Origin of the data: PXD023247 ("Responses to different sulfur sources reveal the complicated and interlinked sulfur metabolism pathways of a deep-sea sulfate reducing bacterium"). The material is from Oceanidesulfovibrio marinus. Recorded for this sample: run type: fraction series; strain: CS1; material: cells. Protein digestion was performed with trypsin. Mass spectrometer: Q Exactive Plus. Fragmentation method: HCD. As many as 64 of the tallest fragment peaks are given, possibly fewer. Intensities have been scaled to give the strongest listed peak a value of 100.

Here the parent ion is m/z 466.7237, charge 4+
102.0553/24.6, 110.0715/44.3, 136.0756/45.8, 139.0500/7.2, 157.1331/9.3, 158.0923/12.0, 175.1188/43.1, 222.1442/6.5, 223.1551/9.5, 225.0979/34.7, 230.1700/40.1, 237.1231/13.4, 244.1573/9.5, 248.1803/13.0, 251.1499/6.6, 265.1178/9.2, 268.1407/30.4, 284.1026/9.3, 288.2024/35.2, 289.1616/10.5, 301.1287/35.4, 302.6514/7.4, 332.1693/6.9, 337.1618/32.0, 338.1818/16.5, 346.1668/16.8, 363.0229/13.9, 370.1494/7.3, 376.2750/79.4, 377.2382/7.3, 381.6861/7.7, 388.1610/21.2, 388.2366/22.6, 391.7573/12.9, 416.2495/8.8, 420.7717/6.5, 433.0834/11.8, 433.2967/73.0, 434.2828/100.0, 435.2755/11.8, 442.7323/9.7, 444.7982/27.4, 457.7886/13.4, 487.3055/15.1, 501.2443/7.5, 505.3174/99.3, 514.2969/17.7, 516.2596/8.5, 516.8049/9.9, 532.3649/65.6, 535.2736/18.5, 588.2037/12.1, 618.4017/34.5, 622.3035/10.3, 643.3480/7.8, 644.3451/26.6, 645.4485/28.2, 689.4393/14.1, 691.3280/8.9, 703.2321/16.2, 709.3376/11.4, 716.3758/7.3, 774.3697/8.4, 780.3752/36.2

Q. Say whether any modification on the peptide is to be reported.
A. Yes. To be listed: a TMT 6/10/11-plex tag on K14.

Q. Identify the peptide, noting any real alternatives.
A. YHDGDDEYSHIVGK(tmt), probability 0.99

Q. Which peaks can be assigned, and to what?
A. immonium E (102.06), immonium H (110.07), immonium Y (136.08), intact tag (230.17), b2 (301.13), int SHI (338.18), y1 (376.28), a3 (388.16), y5++ (391.76), y2 (433.30), y6++ (435.28), int YSHI (501.24), y7++ (516.80), y3 (532.36), b5 (588.20), y4 (645.45), b6 (703.23)